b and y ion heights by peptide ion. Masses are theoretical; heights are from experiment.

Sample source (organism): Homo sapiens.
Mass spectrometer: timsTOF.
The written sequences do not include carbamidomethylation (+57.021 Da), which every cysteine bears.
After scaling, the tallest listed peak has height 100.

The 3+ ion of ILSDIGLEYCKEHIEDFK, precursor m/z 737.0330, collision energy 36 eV
227.175/62.0 [b2]
294.181/51.3 [y2]
314.207/52.9 [b3]
409.208/26.7 [y3]
429.234/10.2 [b4]
538.251/43.3 [y4]
542.318/24.1 [b5]
684.816/50.2 [y10++]
712.424/14.4 [b7]
749.338/38.0 [y11++]
788.394/23.0 [y6]
805.880/65.2 [y12++]
834.390/65.2 [y13++]
890.932/100.0 [y14++]
917.436/15.5 [y7]
948.446/41.7 [y15++]
958.459/36.4 [b16++]
991.962/97.9 [y16++]
1045.531/36.4 [y8]
1048.504/15.5 [y17++]
1368.625/23.0 [y10]
1497.668/12.8 [y11]

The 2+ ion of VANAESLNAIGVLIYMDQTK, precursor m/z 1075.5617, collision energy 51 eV
285.156/64.2 [b3]
356.193/69.8 [b4]
485.235/41.5 [b5]
491.246/75.5 [y4]
622.286/100.0 [y5]
685.352/42.5 [b7]
785.350/61.3 [y6]
799.394/8.5 [b8]
870.432/52.8 [b9]
898.434/53.8 [y7]
983.516/37.7 [b10]
1011.518/34.9 [y8]
1040.537/9.4 [b11]
1110.586/17.0 [y9]
1139.605/67.9 [b12]
1167.608/40.6 [y10]
1252.690/20.8 [b13]
1280.692/40.6 [y11]
1465.772/50.0 [y13]

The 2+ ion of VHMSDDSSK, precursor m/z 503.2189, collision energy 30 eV
321.177/100.0 [y3]
436.204/87.0 [y4]
570.234/53.0 [b5]
638.263/39.0 [y6]
769.303/79.0 [y7]
906.362/22.0 [y8]

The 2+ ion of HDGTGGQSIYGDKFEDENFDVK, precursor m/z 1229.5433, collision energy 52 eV
411.162/62.7 [b4]
525.205/71.2 [b6]
740.296/49.1 [b8]
751.362/43.2 [y6]
853.380/52.5 [b9]
1142.500/22.9 [y9]
1442.643/100.0 [y12]

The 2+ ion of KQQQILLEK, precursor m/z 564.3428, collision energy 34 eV
276.155/51.1 [y2]
385.219/70.1 [b3]
389.239/55.5 [y3]
502.324/61.3 [y4]
513.278/37.2 [b4]
615.408/35.0 [y5]
626.362/100.0 [b5]
739.446/59.9 [b6]
743.466/55.5 [y6]
852.530/40.1 [b7]
871.525/85.4 [y7]
981.573/33.6 [b8]
999.583/14.6 [y8]

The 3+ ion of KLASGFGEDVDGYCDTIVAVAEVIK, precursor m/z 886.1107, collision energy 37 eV
359.265/27.0 [y3]
488.308/16.0 [y4]
559.345/29.4 [y5]
560.269/16.6 [b11++]
604.345/42.9 [b6]
658.413/65.0 [y6]
670.312/52.8 [b13++]
729.451/53.4 [y7]
740.889/6.1 [y13++]
807.841/69.9 [b15++]
828.519/89.6 [y8]
858.365/49.7 [b16++]
914.907/14.7 [b17++]
941.603/37.4 [y9]
964.441/100.0 [b18++]
999.959/19.0 [b19++]
1004.505/8.0 [b10]
1049.494/49.7 [b20++]
1119.532/18.4 [b11]
1149.533/14.1 [b22++]
1176.553/22.1 [b12]
1339.616/25.1 [b13]

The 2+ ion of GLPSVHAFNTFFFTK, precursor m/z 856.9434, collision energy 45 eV
591.325/72.2 [b6]
662.362/36.1 [b7]
689.366/100.0 [y5]
790.413/79.2 [y6]
904.456/51.4 [y7]
1024.521/84.7 [b10]
1051.525/80.6 [y8]
1542.774/30.6 [y13]

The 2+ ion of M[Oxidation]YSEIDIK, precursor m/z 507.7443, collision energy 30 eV
260.197/97.6 [y2]
311.106/89.2 [b2]
375.224/59.0 [y3]
398.138/55.4 [b3]
488.308/91.6 [y4]
527.181/37.4 [b4]
617.350/100.0 [y5]
704.383/63.9 [y6]
755.292/91.6 [b6]
867.446/72.3 [y7]

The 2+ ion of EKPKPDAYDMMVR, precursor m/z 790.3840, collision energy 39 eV
258.145/72.4 [b2]
483.293/90.4 [b4]
536.268/59.6 [y4]
651.295/69.1 [y5]
695.372/11.7 [b6]
814.359/10.6 [y6]
885.396/35.1 [y7]
1097.475/39.4 [y9]
1225.570/53.2 [y10]
1322.623/100.0 [y11]

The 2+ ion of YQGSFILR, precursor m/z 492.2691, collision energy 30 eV
288.203/49.7 [y2]
292.129/74.3 [b2]
548.355/50.9 [y4]
635.388/14.4 [y5]
692.409/100.0 [y6]
820.468/38.9 [y7]

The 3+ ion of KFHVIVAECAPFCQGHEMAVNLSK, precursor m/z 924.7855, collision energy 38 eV
413.230/100.0 [b3]
687.319/63.0 [y12++]
724.450/78.2 [b6]
760.853/75.6 [y13++]
809.379/60.5 [y14++]
1024.953/58.0 [y18++]
1074.487/47.9 [y19++]
1399.719/8.4 [b12]
1617.751/24.4 [y14]

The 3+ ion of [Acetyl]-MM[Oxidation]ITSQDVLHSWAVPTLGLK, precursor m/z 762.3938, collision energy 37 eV
260.197/66.5 [y2]
317.218/71.5 [y3]
430.302/29.5 [y4]
604.843/23.0 [y11++]
628.403/100.0 [y6]
710.919/60.5 [y13++]
727.471/22.5 [y7]
744.336/41.5 [b12++]
798.508/42.5 [y8]
832.462/21.5 [y15++]
926.502/30.0 [y17++]
984.588/39.5 [y9]
1071.620/39.5 [y10]
1208.679/17.5 [y11]